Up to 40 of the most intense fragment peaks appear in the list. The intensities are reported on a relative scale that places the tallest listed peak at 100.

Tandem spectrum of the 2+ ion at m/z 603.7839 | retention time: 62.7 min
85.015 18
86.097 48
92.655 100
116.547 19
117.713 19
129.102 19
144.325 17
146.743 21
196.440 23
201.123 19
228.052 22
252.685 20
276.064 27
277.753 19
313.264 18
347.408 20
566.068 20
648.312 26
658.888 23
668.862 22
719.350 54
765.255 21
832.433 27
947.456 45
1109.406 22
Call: VC[Carbamidomethyl]DIAAELC[Carbamidomethyl]R
Conf.: high
Formula: C48H83N15O17S2
Matched intensity: 29%
Source protein: Karyopherin (importin) beta 3 (IPO5, A0A671UIE3)
Order taken from the database: V1-C2, A6-R10
Peak assignments: 86.10 -> imm L/I, 648.31 -> y5, 719.35 -> y6, 832.43 -> y7, 947.46 -> y8

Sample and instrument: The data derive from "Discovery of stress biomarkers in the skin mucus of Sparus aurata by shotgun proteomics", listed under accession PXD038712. Species sampled: Sparus aurata. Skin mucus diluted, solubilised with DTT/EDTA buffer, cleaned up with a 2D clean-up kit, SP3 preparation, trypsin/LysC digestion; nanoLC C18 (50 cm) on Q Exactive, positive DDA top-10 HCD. Enzymatic digestion was performed using trypsin. For these measurements the instrument was Q Exactive.